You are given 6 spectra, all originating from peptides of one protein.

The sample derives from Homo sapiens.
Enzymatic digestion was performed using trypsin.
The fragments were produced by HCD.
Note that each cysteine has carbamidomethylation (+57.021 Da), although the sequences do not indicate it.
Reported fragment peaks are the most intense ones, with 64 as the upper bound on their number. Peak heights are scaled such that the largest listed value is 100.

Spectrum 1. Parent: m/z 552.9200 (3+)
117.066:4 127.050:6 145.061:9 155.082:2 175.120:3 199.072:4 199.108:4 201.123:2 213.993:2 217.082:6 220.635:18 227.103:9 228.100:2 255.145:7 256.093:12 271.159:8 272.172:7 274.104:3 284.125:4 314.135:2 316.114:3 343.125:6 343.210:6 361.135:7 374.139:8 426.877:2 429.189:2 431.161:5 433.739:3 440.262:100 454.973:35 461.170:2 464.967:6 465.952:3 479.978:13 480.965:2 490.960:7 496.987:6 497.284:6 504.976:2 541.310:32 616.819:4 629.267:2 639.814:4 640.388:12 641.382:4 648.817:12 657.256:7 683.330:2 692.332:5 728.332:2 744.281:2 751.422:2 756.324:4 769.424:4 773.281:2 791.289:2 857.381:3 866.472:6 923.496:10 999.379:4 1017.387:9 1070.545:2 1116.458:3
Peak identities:
175.120  y1
272.172  y2
343.210  y3
440.262  y4
220.635  y4^2
541.310  y5
271.159  y5^2
769.424  y7
866.472  y8
433.739  y8^2
923.496  y9
648.817  y12^2
692.332  y13^2
145.061  b2
274.104  b3
361.135  b4
791.289  b8
1017.387  b10
1116.458  b11
255.145  y2-NH3
616.819  y12-CH4SO^2
639.814  y12-H2O^2
683.330  y13-H2O^2
127.050  b2-H2O
256.093  b3-H2O
343.125  b4-H2O
773.281  b8-H2O
999.379  b10-H2O
117.066  a2
155.082  int. GP
199.072  int. SE-H2O
199.108  int. TP
201.123  int. VT
217.082  int. SE
227.103  int. PE
284.125  int. GPE
314.135  int. ESP
374.139  int. PEM[+15.9949]
431.161  int. PEM[+15.9949]G
461.170  int. SPEM[+15.9949]
657.256  int. PEM[+15.9949]GPE
Candidate sequences:
#1 GSESPEM[+15.9949]GPEVTPAPR (90%)

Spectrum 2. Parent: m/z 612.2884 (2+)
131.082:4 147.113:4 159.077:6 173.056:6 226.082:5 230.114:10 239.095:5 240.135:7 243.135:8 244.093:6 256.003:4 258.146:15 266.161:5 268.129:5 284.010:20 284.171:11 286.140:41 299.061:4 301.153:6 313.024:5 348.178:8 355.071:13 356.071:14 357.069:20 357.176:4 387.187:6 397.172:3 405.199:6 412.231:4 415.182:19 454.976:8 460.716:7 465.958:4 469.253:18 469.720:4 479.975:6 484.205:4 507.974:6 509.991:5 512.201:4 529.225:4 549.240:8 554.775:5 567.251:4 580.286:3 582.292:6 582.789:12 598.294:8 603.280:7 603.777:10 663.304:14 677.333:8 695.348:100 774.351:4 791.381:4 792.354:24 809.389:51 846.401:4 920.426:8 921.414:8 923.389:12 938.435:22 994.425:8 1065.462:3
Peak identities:
147.113  y1
284.171  y2
412.231  y4
469.253  y5
598.294  y6
695.348  y7
348.178  y7^2
809.389  y8
405.199  y8^2
938.435  y9
469.720  y9^2
554.775  y11^2
173.056  b2
286.140  b3
415.182  b4
529.225  b5
266.161  y2-H2O
580.286  y6-H2O
677.333  y7-H2O
791.381  y8-H2O
920.426  y9-H2O
921.414  y9-NH3
460.716  y9-H2O^2
268.129  b3-H2O
397.172  b4-H2O
512.201  b5-NH3
258.146  a3
387.187  a4
603.280  precursor-H2O^2
603.777  precursor-NH3^2
226.082  int. EN-H2O
243.135  int. LE
244.093  int. EN
357.176  int. LEN
549.240  int. PEGGAH
Candidate sequences:
#1 N[+0.9840]GLENPEGGAHK (99%)

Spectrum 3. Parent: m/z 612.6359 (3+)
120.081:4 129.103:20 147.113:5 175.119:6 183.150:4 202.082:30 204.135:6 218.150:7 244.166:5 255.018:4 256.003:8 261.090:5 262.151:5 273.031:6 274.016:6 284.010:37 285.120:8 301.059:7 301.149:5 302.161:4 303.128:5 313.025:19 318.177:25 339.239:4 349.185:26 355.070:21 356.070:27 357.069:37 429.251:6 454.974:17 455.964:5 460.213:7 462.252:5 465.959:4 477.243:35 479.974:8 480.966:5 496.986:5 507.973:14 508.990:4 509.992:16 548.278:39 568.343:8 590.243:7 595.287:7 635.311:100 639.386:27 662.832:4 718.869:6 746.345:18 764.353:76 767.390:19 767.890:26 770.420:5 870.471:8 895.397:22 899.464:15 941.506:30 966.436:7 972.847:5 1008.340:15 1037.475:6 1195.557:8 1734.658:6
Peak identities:
175.119  y1
262.151  y2
349.185  y3
477.243  y4
548.278  y5
635.311  y6
764.353  y7
895.397  y8
966.436  y9
1037.475  y10
1195.557  y12
718.869  y14^2
767.390  y15^2
202.082  b2
303.128  b3
870.471  b9
941.506  b10
460.213  y4-NH3
746.345  y7-H2O
285.120  b3-H2O
462.252  b10-H2O^2
261.090  int. ME
339.239  int. PLK
767.890  y15^2 M+1
Candidate sequences:
#1 NSTPLKSAAAMESAQSSR (99%)

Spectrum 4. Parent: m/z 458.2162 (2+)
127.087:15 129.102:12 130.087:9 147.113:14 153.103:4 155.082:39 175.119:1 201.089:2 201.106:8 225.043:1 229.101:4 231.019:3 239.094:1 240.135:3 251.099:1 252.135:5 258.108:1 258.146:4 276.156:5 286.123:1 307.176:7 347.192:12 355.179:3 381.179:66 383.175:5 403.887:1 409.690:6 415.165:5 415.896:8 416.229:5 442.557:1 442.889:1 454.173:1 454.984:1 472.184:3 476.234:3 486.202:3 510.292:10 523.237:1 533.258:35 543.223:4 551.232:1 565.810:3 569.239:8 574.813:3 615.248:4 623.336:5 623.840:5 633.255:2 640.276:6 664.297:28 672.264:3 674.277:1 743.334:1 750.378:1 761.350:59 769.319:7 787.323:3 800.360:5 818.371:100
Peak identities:
147.113  y1
276.156  y2
347.192  y3
476.234  y4
533.258  y5
664.297  y6
761.350  y7
381.179  y7^2
818.371  y8
409.690  y8^2
155.082  b2
252.135  b3
383.175  b4
569.239  b6
640.276  b7
769.319  b8
129.102  y1-H2O
130.087  y1-NH3
258.146  y2-H2O
743.334  y7-H2O
800.360  y8-H2O
551.232  b6-H2O
127.087  a2
355.179  a4
201.089  int. EA
201.106  int. PM-CO
229.101  int. PM
258.108  int. GEA
286.123  int. GPM
415.165  int. PMGE
486.202  int. PMGEA
615.248  int. PMGEAE
Candidate sequences:
#1 PGPMGEAEK (99%)

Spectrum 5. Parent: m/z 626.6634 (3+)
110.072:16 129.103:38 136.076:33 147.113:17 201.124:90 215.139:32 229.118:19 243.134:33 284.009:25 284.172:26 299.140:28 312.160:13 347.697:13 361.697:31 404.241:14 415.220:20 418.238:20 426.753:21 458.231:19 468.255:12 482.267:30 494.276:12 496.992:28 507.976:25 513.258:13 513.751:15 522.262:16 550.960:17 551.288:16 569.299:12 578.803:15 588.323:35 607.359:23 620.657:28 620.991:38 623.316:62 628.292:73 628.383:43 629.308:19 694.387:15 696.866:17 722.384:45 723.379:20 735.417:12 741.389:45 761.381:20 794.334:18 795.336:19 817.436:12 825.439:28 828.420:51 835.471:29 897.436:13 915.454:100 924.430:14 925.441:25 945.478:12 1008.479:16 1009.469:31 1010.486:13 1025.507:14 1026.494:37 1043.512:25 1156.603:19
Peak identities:
147.113  y1
284.172  y2
741.389  y6
828.420  y7
915.454  y8
458.231  y8^2
1043.512  y9
522.262  y9^2
1156.603  y10
578.803  y10^2
696.866  y12^2
761.381  y13^2
825.439  y14^2
588.323  y15^3
229.118  b2
623.316  b5
312.160  b5^2
722.384  b6
361.697  b6^2
835.471  b7
418.238  b7^2
482.267  b8^2
569.299  b10^2
129.103  y1-H2O
723.379  y6-H2O
897.436  y8-H2O
1025.507  y9-H2O
1026.494  y9-NH3
513.258  y9-H2O^2
513.751  y9-NH3^2
201.124  a2
694.387  a6
620.657  precursor-H2O^3
620.991  precursor-NH3^3
494.276  int. KEHV
110.072  imm. H
Candidate sequences:
#1 DLKEHVLQSSLSQEHK (99%)

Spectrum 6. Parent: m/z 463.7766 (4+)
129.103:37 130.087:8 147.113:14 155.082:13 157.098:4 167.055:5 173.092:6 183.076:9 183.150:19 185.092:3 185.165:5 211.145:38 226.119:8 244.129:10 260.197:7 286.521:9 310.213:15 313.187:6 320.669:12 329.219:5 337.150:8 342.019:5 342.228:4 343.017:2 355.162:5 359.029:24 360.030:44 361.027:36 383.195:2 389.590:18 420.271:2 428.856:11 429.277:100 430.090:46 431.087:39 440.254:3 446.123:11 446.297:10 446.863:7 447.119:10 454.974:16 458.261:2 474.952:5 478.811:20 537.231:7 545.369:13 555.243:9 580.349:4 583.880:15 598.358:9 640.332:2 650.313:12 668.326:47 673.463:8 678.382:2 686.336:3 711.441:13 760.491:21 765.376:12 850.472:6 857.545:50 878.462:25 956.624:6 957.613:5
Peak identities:
147.113  y1
260.197  y2
446.297  y4
545.369  y5
673.463  y6
760.491  y7
857.545  y8
429.277  y8^2
286.521  y8^3
956.624  y9
478.811  y9^2
583.880  y11^2
389.590  y11^3
686.336  b6
129.103  y1-H2O
130.087  y1-NH3
420.271  y8-H2O^2
183.076  b2-H2O
555.243  b5-H2O
668.326  b6-H2O
765.376  b7-H2O
383.195  b7-H2O^2
878.462  b8-H2O
173.092  a2
157.098  int. PS-CO
183.150  int. IP-CO
185.092  int. PS
211.145  int. IP
244.129  int. DK
310.213  int. PLV
313.187  int. PSK
598.358  int. PSKVSV
Candidate sequences:
#1 EAEDKIPLVPSKVSVIK (99%)

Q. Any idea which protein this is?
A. DNA-binding protein RFX5 (RFX5, P48382).

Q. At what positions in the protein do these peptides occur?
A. GSESPEMGPEVTPAPR (182-197), NGLENPEGGAHK (268-279), NSTPLKSAAAMESAQSSR (480-497), PGPMGEAEK (518-526), EAEDKIPLVPSKVSVIK (553-569), DLKEHVLQSSLSQEHK (594-609).

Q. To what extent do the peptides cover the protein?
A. 14% of the protein: 88 of 616 residues.